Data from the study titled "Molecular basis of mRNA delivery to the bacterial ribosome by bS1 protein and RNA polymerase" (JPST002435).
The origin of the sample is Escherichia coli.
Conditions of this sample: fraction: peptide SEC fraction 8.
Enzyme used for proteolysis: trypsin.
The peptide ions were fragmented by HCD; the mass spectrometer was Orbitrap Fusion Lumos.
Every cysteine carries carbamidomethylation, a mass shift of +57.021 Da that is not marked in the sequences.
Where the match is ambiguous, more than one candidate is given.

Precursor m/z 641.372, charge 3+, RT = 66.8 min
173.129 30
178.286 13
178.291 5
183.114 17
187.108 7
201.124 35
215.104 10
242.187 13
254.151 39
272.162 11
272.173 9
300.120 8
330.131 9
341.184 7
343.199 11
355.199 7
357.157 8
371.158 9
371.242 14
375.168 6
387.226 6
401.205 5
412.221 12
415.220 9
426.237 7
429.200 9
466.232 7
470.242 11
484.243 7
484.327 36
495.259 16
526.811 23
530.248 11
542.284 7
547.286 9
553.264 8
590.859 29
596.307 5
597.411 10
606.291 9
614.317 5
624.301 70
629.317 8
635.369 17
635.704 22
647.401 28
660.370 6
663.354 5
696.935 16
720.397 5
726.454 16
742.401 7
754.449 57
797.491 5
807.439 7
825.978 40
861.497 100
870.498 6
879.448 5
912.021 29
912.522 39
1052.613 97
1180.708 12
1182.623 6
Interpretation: unknown
Neutral mass: 1921.094 Da